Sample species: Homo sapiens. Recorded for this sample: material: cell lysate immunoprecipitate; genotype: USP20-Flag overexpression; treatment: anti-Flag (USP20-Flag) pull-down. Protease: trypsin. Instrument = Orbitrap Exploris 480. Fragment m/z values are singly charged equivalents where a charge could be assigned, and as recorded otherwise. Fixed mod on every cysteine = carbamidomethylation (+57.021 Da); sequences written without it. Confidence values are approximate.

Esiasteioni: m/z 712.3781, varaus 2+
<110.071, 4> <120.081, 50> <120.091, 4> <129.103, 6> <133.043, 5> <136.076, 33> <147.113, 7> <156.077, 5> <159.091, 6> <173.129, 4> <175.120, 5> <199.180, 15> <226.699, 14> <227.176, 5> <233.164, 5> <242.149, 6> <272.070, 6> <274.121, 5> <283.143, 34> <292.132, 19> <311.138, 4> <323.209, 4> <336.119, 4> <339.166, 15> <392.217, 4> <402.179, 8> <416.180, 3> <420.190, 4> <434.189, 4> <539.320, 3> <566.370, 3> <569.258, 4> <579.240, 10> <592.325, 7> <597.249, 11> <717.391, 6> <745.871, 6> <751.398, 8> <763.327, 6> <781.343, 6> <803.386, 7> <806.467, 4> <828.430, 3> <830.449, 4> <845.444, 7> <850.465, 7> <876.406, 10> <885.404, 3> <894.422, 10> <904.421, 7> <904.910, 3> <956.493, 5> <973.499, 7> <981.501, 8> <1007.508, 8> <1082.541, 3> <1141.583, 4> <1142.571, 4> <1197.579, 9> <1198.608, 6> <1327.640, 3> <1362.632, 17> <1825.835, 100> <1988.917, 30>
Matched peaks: y1+ +K at 147.11 | y6+ at 751.40 | y7+ +V at 850.47 | y8+ +M at 981.50 | y9+ +T at 1082.54 | y10+ +D at 1197.58 | b2+ +LL at 227.18 | y1-H2O+ at 129.10 | a2+ at 199.18 | Imm-F at 120.08
Best candidate: LLDTMVDTFLQK, very strong, 99%
Modifications: none
Mass error: -0.8 ppm
Explained intensity: 19%
Bonds covered: 6 of 11
Source protein: Polyamine-modulated factor 1 (PMF1, Q6P1K2)
Protein positions: 37-48
Organism: Homo sapiens